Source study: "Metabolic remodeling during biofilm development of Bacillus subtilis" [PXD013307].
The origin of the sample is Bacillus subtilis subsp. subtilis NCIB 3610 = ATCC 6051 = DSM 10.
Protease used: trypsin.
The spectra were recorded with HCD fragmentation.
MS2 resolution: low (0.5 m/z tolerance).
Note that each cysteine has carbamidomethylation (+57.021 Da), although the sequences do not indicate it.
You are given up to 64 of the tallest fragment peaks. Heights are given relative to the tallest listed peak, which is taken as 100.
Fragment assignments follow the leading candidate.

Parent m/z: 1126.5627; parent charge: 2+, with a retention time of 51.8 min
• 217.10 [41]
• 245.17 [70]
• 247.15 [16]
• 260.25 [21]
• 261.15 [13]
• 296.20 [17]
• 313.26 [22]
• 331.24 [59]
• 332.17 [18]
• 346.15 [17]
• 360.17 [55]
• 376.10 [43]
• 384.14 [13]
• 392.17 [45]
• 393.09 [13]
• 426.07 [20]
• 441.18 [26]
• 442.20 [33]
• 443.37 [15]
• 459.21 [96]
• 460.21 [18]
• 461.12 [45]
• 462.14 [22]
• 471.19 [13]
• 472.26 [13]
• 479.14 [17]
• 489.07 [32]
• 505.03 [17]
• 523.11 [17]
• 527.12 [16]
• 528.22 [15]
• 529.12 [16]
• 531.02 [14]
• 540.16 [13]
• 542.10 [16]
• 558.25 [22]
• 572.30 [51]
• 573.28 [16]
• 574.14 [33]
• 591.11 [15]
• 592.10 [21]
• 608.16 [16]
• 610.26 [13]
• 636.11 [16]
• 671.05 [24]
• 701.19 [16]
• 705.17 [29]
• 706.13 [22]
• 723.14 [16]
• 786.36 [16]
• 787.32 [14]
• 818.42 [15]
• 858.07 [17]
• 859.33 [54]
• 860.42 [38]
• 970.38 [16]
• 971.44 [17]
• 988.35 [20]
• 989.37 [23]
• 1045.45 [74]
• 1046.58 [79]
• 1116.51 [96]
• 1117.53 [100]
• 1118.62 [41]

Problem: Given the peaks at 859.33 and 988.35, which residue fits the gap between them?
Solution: Here the gap is 129.02, a match for glutamate (E) with its residue mass of 129.04.

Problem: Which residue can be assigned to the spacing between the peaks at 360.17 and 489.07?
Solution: It works out to 128.90, which fits glutamate (E) (residue mass 129.04).

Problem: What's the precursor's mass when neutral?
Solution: 2251.111 Da; that is (m/z − 1.00728) times 2.

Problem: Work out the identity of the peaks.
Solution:
mz,ion
260.25,y(2)
331.24,y(3)
459.21,y(4)
572.30,y(5)
701.19,y(6)
859.33,y(8)
988.35,y(9)
1045.45,y(10)
1116.51,y(11)
245.17,b(2)
360.17,b(3)
489.07,b(4)
636.11,b(5)
723.14,b(6)
441.18,y(4)-H2O
970.38,y(9)-H2O
971.44,y(9)-NH3
471.19,b(4)-H2O
705.17,b(6)-H2O
818.42,b(7)-H2O
217.10,a(2)
461.12,a(4)
608.16,a(5) or y(12)²⁺
1117.53,p-H2O²⁺
460.21,y(4) 13C
573.28,y(5) 13C

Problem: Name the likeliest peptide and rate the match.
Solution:
1. LMDEFSLNSVAGEGTEIQAIK (confidence 0.99)

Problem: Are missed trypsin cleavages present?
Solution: The peptide contains none.

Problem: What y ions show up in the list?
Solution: y2, y3, y4, y5, y6, y8, y9, y10 and y11.